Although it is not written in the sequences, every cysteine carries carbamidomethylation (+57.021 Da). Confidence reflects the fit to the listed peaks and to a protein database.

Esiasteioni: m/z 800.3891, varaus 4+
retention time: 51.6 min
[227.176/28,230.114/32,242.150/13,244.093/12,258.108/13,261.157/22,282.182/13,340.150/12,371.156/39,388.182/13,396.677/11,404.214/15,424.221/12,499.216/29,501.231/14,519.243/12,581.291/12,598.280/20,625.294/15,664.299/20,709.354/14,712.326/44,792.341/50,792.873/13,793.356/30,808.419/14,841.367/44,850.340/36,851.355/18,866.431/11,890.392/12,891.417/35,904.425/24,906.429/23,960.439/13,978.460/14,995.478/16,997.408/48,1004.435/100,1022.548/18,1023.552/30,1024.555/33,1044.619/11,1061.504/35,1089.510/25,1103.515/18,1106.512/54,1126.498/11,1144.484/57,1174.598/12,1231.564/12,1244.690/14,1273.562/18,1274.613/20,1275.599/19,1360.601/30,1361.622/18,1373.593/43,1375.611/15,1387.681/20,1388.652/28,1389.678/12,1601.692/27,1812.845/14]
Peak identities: y2 = 261.157; internal PAI = 282.182; internal PSAD = 371.156; b6²⁺ = 396.677; y3 = 424.221; internal PSADQ = 499.216; b4 = 501.231; internal PLPSAD = 581.291; internal PSADQV = 598.280; y5 = 625.294; b5 = 664.299; y6 = 712.326; b6 = 792.341; y7 = 841.367; b7 = 891.417; y16²⁺ = 906.429; b8-H2O = 960.439; b8 = 978.460; y8 = 1004.435; y9 = 1103.515; b9 = 1106.512; y10 = 1231.564; b11 = 1274.613; b12 = 1387.681; y14 = 1601.692
Putative IDs:
1. KEENYQVSQPAIPLPSADQVYESSNYNK [99%]
Mods: none
Calculated mass: 3197.5153 Da
Error: +3.7 ppm
Bond coverage: 17 of 27
Residues the ladder does not order: K1-N4, P10-A11, P13-L14, P15-D18, S24-N25, N27-K28
Looks chimeric with: IITQFFTDDDAGEK, charge 2, m/z 800.38; its peaks: b2 = 227.176; y4 = 404.214; y5 = 519.243; y8 = 850.340; y9 = 997.408; y10 = 1144.484; y12 = 1373.593

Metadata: Enzymatic digestion was performed using trypsin. The technique used to fragment the peptides was HCD.